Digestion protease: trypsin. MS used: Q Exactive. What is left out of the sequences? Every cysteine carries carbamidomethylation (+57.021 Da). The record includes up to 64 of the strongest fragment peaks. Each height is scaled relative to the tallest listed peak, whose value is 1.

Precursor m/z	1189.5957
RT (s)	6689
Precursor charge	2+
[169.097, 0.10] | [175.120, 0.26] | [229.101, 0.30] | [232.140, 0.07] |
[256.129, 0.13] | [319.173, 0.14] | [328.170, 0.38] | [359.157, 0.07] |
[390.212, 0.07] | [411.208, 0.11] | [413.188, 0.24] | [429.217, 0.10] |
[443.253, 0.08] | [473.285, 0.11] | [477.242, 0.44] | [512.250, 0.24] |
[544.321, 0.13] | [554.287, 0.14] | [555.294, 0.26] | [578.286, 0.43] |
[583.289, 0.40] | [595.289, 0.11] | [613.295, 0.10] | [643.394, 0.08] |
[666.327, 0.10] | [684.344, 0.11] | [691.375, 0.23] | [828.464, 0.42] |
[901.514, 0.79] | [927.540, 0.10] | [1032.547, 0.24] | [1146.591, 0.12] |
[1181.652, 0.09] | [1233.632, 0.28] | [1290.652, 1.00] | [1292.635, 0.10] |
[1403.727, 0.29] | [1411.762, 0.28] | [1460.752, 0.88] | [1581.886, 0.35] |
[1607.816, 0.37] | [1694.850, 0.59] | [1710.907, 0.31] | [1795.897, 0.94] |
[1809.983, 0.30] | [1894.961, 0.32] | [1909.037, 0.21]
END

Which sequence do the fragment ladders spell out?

The precursor ion (m/z 1189.5957, charge 2+) has a neutral mass of 2377.177 Da.

y fragments, read from the C-terminus, starting with one water and one proton (19.018):
y1 175.120: +156.102 = R
y2 232.140: +57.020 = G
y3 319.173: +87.033 = S
y4 390.212: +71.039 = A
y5 477.242: +87.030 = S
y6 578.286: +101.044 = T
y7 691.375: +113.089 = L/I
y9 901.514: +210.139 = tentatively L/I + P, order unknown
y10 1032.547: +131.033 = M
y11 1146.591: +114.044 = N
y12 1233.632: +87.041 = S
y13 1290.652: +57.020 = G
y14 1403.727: +113.075 = L/I
y15 1460.752: +57.025 = G
y16 1607.816: +147.064 = F
y17 1694.850: +87.034 = S
y18 1795.897: +101.047 = T
y19 1894.961: +99.064 = V
The gap from the last y ion to the whole peptide (MH+) is 483.22, which corresponds to an unread stretch

For the b series, read from the N-terminus and start from a proton (1.007):
b2 169.097: +168.090 = tentatively A + P, order unknown
b3 256.129: +87.032 = S
b ion 583.289: +327.160 = an unread stretch
b ion 684.344: +101.055 = T

Between the cleavages of b 256.129 and y 1894.961, by the precursor mass: 228.10 = tentatively D + L/I, or E + V, or M + P, or N + N, order unknown

What the steps support is <168.090>S<228.10>VTSFGLGSNM<210.139>LTSASGR; they leave the rest open. L = Leu or Ile.

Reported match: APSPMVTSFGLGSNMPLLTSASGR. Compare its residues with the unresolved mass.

168.090 = AP (calculated 168.090)
228.10 = PM (calculated 228.093)
210.139 = PL (calculated 210.137)
Its calculated mass is 2377.177 Da, and the precursor gives 2377.177.

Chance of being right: 99%
Ions assigned: b2 (169.097), y1 (175.120), internal PM (229.101), y2 (232.140), b3 (256.129), y3 (319.173), internal PMV (328.170), y4 (390.212), internal PSPM (413.188), internal PMVT (429.217), y5 (477.242), internal PSPMV (512.250), a6 (555.294), y6 (578.286), b6 (583.289), b7-H2O (666.327), b7 (684.344), y7 (691.375), y9 (901.514), y10 (1032.547), y11 (1146.591), y12 (1233.632), y13 (1290.652), y14 (1403.727), y15 (1460.752), y16 (1607.816), y17 (1694.850), y18 (1795.897), y19 (1894.961)